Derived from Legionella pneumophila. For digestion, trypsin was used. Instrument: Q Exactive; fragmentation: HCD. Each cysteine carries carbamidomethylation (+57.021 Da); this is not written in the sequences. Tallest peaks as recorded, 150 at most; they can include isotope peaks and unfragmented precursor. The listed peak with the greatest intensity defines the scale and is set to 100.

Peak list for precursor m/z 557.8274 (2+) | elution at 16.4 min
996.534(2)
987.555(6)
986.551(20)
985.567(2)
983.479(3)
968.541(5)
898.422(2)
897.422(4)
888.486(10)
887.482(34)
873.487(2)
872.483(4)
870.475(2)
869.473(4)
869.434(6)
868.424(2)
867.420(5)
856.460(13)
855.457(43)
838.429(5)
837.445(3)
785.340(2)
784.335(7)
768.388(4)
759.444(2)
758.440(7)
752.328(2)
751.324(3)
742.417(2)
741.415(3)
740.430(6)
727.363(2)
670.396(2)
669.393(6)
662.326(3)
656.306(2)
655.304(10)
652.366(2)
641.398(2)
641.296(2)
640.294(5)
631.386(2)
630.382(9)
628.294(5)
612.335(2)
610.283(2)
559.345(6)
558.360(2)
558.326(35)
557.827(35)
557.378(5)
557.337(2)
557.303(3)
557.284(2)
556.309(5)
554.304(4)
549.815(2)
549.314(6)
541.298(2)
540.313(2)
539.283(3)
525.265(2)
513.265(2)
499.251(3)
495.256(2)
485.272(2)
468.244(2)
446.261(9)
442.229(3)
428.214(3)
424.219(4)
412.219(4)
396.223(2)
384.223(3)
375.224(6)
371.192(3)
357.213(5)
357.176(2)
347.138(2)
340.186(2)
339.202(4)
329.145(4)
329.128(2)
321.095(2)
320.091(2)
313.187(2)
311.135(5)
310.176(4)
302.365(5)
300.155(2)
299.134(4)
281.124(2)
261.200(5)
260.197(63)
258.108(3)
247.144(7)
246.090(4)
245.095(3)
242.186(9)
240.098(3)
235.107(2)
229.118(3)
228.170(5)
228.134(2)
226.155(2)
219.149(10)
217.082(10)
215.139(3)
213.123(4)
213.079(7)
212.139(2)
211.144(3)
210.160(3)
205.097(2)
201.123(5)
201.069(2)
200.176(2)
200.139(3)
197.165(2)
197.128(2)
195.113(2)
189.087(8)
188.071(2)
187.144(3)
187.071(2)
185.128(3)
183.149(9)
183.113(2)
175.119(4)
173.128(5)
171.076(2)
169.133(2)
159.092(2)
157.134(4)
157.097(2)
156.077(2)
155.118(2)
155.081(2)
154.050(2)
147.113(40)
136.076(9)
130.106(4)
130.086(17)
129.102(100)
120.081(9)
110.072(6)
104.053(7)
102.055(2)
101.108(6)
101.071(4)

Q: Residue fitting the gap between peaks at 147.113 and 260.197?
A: The two peaks differ by 113.084; this matches leucine or isoleucine (L/I), residue mass 113.084.

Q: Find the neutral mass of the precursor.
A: 1113.640 Da; that is (m/z − 1.00728) times 2.

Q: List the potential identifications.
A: KVEQALADIK
Confidence: 99%

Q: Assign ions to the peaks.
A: y1 147.113, y2 260.197, y3 375.224, y4 446.261, y6 630.382, y7 758.440, y8 887.482, y9 986.551, b2 228.170, b3 357.213, b4 485.272, b6 669.393, b7 740.430, b8 855.457, b9 968.541, y1-18 129.102, y1-17 130.086, y2-18 242.186, y7-17 741.415, y8-18 869.473, b2-18 210.160, b2-17 211.144, b3-18 339.202, b3-17 340.186, b4-17 468.244, b5-17 539.283, b6-17 652.366, b8-18 837.445, b8-17 838.429, a1 101.108, a2 200.176, a6 641.398, parent-17(2+) 549.314, parent(2+) 557.827, internal AL-28 157.134, internal AL 185.128, internal AD 187.071, internal VE-28 201.123, internal VE 229.118, internal EQ-18 240.098, internal EQ 258.108, internal LAD 300.155, internal EQA-18 311.135, internal QAL 313.187, internal EQA 329.145, internal VEQ 357.176, internal ALAD 371.192, internal QALA 384.223, internal VEQA 428.214, internal EQAL 442.229, immonium Q 101.071, immonium E 102.055, y1-18 M+1 130.106, y2 M+1 261.200, parent-17(2+) M+1 549.815, parent(2+) M+1 558.326, y6 M+1 631.386, b6 M+1 670.396, y7-17 M+1 742.417, y7 M+1 759.444, b8 M+1 856.460, y8-18 M+1 870.475, y8 M+1 888.486, y9 M+1 987.555

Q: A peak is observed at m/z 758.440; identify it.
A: The m/z 758.440 peak is y7, meaning the last 7 residues (QALADIK), charge 1+.

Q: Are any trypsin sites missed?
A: 1, after K1.